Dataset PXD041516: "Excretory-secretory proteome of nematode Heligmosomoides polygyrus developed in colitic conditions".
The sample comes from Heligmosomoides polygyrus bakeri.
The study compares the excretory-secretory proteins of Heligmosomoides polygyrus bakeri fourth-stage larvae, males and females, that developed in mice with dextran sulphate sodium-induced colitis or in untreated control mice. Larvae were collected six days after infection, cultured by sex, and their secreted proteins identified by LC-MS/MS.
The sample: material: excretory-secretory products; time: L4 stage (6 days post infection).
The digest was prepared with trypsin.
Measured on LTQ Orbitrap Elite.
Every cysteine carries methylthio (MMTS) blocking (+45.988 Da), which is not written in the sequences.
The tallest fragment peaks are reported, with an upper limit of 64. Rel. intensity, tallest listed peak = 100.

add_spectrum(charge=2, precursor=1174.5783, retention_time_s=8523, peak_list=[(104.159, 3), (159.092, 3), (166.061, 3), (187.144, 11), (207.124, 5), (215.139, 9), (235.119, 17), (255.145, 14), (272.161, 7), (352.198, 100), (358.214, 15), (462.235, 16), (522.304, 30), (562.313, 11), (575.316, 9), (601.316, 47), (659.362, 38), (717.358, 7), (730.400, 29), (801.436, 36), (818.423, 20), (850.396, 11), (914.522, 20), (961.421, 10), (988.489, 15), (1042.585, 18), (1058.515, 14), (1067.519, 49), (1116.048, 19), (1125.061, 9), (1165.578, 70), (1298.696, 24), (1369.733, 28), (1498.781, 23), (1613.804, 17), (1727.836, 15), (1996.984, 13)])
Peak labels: 352.198 y(3), 1165.578 precursor-H2O 2+, 1067.519 y(20) 2+, 659.362 y(6), 801.436 y(8), 522.304 y(5), 730.400 y(7), 1369.733 y(13), 1298.696 y(12), 1498.781 y(14), 914.522 y(9), 1116.048 b(21) 2+, 1042.585 y(10), 235.119 PH internal, 1613.804 y(15), 1727.836 y(16), 988.489 y(18) 2+, 1058.515 y(20)-H2O 2+, 255.145 y(2), 1996.984 b(19), 850.396 b(8), 187.144 a(2), 961.421 b(9)-H2O, 215.139 b(2), 717.358 b(7)-H2O, 272.161 b(3), 207.124 PH-CO internal
Top candidate: TLGTTFNDEAQQQLAAHGLPHV (probable, 90%)
Modified residues: none | Molecular formula: C102H158N30O34 | Calculated monoisotopic mass: 2347.1557 Da | Precursor mass error: -5.8 ppm | Matched intensity: 83%